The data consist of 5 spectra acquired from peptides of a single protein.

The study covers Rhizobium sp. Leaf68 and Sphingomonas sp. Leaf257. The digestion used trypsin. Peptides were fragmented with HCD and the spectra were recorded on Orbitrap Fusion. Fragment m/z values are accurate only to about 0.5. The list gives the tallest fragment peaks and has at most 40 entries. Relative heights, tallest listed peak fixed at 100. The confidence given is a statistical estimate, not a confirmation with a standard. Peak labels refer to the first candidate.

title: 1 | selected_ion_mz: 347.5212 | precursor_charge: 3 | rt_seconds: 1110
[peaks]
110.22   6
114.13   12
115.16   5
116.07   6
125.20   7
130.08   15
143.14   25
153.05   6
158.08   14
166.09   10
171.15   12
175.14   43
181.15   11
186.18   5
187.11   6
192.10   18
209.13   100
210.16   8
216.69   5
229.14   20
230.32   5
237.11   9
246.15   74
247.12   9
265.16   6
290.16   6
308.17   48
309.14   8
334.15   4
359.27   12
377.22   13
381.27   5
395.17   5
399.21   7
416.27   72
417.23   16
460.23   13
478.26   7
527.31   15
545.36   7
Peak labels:
209.13: b2
246.15: y2
416.27: y4
308.17: b3
175.14: y1
229.14: y2-NH3
417.23: y4 isotope
527.31: y5-H2O
158.08: y1-NH3
377.22: b4-H2O
359.27: y3
181.15: a2
478.26: b5-H2O
545.36: y5
399.21: y4-NH3
110.22: imm H
290.16: b3-H2O
395.17: b4
Top hit: AHVSTEGLAR
Reliability: very high

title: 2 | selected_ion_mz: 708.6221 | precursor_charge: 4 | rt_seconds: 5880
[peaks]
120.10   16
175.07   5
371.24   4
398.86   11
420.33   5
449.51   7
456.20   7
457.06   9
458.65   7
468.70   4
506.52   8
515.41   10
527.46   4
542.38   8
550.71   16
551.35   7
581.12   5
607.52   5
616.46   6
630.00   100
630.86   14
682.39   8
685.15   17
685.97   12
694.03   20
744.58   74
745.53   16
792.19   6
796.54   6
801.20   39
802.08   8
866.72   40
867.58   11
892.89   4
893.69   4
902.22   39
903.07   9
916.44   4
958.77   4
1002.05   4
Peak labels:
630.00: y11^2
744.58: y13^2
866.72: y15^2
801.20: y14^2
902.22: y16^2
694.03: y12^2
685.15: y12-H2O^2
550.71: b10^2
120.10: imm F
398.86: y7^2
515.41: b9^2
682.39: b6
458.65: b8^2
456.20: b4
796.54: y7
616.46: b11^2
175.07: y1
1002.05: y18^2
371.24: y3
527.46: y4
916.44: b8
958.77: y17^2
Top hit: GQRNPEFSLAMLTQPYSDVLGRPVR
Reliability: very high

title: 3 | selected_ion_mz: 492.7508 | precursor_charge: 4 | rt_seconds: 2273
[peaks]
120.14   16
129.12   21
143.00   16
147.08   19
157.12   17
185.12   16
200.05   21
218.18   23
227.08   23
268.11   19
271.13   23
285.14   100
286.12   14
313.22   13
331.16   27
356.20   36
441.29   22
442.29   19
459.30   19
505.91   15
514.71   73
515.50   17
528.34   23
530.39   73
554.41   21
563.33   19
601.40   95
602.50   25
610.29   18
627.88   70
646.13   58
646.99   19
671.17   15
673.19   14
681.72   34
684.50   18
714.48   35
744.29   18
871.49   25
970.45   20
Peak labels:
285.14: b2
601.40: y6
530.39: y5
514.71: b9^2
627.88: b11^2
356.20: b3
714.48: y7
331.16: y3
602.50: y6 isotope
218.18: y2
528.34: y10^2
441.29: y4-H2O
554.41: b10-H2O^2
129.12: y1-H2O
459.30: y4
563.33: b10^2
147.08: y1
684.50: b12^2
143.00: b2^2
120.14: imm F
505.91: b9-H2O^2
671.17: b6
313.22: y3-H2O
Top hit: FHAGEEKNDPELAAQIAK
Reliability: very high

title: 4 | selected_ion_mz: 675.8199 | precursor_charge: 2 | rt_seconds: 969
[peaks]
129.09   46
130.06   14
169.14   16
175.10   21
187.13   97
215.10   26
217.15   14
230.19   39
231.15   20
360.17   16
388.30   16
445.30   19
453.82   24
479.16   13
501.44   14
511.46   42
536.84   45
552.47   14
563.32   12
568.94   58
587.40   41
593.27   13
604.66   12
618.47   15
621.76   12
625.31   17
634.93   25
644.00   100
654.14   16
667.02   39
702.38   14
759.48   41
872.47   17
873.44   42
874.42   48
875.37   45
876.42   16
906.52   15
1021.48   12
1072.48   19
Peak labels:
187.13: a2
568.94: y10^2
511.46: y9^2
587.40: y5
759.48: y7
667.02: parent-H2O^2
215.10: b2
453.82: y8^2
175.10: y1
445.30: b4
625.31: y11^2
360.17: y3
906.52: y8
702.38: y6
1021.48: y9
Top hit: TLDDM[Oxidation]GDVQGKR
Reliability: very high

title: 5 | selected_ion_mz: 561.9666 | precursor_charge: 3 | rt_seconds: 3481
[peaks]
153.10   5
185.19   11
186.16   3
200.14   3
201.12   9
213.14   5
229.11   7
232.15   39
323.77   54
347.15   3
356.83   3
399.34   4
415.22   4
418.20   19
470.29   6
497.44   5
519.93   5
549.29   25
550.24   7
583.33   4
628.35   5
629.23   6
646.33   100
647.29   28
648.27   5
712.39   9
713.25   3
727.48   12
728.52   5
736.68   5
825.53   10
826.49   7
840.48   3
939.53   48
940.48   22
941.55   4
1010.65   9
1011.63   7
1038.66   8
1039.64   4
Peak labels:
646.33: y6
323.77: y6^2
939.53: b8
232.15: y2
647.29: y6 isotope
549.29: y5
940.48: b8 isotope
418.20: y4
185.19: a2
825.53: b7
1010.65: a9
712.39: b6
1038.66: b9
550.24: y5 isotope
826.49: b7 isotope
629.23: y6-NH3
470.29: b8^2
213.14: b2
628.35: y6-H2O
519.93: b9^2
1039.64: b9 isotope
347.15: y3
356.83: b6^2
713.25: b6 isotope
Top hit: VLVREDLNVPMADGR
Reliability: very high

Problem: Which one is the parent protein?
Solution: Phosphoglycerate kinase (pgk, A0ABU5LNN6, Sphingomonas sanguinis).

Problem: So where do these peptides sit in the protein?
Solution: TLDDMGDVQGKR (7-18), VLVREDLNVPMADGR (19-33), GQRNPEFSLAMLTQPYSDVLGRPVR (68-92), FHAGEEKNDPELAAQIAK (122-139), AHVSTEGLAR (155-164).

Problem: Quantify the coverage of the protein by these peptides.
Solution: 20% of the sequence (80 out of 399 residues).